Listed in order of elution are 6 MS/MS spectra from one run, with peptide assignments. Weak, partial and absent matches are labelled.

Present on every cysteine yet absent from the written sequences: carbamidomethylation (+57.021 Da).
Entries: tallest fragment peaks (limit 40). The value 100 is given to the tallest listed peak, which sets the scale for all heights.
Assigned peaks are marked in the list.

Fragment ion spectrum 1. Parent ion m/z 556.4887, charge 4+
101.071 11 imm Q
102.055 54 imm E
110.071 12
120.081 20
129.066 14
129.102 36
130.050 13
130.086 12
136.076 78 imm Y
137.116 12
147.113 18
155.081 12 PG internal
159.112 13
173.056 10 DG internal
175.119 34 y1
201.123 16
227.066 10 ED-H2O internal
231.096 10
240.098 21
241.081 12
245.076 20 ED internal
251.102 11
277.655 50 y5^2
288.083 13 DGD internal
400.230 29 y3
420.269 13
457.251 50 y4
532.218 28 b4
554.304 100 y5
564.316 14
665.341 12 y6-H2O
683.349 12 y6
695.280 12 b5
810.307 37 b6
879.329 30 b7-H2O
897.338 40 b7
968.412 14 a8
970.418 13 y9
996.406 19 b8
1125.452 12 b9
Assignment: MREDYDSVEQDGDEPGPQR, almost certain
Theoretical neutral mass: 2221.9182 Da
Bond coverage: 12 of 18

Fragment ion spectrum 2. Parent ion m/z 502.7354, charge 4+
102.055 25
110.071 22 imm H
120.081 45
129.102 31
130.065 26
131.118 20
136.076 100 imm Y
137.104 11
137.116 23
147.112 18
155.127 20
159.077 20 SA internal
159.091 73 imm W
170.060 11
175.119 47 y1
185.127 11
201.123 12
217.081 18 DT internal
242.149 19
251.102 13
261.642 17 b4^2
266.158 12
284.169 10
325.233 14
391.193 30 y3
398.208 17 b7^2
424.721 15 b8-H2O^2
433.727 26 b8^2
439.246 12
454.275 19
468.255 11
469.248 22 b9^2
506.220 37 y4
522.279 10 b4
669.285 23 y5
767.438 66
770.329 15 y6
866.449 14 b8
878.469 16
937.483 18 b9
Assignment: HIRDSVSAAWDTYDTDR, almost certain
Theoretical neutral mass: 2006.9082 Da
Bond coverage: 9 of 16

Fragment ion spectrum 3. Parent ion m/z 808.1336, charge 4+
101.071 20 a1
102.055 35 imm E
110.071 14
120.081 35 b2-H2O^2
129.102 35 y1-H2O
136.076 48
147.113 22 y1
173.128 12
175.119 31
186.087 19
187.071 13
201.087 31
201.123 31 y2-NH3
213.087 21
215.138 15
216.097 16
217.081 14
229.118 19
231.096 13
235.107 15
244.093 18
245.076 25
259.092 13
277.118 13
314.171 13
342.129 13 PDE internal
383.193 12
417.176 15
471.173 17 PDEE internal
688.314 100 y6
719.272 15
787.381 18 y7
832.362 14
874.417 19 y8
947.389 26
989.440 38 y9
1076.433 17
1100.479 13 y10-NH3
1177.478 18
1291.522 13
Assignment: QKQEEESLGQVTDQVEVNAQN[Deamidated]SVPDEEAK, about even

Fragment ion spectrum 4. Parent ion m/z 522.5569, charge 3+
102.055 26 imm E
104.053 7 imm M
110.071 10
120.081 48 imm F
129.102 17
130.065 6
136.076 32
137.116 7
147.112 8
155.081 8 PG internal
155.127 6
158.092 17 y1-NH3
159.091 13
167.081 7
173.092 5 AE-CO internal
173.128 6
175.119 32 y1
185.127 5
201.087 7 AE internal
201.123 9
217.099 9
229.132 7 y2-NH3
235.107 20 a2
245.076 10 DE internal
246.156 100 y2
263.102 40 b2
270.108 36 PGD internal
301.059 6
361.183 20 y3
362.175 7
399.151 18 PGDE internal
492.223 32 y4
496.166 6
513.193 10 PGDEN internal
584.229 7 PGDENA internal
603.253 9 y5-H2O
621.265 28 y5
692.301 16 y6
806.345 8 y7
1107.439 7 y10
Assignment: FDVPGDENAEMDAR, almost certain
Theoretical neutral mass: 1564.6464 Da
Bond coverage: 9 of 13

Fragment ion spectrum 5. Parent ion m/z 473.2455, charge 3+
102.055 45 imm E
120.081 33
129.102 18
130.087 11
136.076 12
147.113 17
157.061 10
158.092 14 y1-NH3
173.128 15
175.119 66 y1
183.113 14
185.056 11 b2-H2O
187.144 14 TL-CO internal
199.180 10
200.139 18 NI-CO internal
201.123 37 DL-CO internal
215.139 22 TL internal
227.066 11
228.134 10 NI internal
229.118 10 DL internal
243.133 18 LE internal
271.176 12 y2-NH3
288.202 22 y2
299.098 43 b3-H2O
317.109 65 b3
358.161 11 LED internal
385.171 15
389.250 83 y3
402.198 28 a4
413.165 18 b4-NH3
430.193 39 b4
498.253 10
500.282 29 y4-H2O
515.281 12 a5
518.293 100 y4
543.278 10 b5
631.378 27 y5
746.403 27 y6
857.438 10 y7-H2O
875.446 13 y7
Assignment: N[Deamidated]SNILEDLETLR, more likely than not / NSN[Deamidated]ILEDLETLR, less likely
The fragments leave the site open.

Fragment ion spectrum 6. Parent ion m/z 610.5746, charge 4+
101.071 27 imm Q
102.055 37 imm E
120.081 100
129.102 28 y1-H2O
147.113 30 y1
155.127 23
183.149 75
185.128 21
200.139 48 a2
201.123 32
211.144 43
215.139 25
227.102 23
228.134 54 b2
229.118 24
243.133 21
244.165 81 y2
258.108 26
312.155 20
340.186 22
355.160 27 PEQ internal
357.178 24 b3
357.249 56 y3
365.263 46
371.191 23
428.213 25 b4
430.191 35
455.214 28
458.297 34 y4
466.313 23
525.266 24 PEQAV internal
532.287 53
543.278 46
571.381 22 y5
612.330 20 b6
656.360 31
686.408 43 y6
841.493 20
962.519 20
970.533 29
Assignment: NLEALALDLM[Oxidation]EPEQAVDLTLPK, highly likely
Theoretical neutral mass: 2438.2614 Da
Bond coverage: 10 of 21

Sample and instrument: Sampled organism(s): Homo sapiens. Conditions of this sample: material: breast tumour tissue (FFPE) spiked with super-SILAC mix. Protease used: trypsin. Fragmentation method: HCD.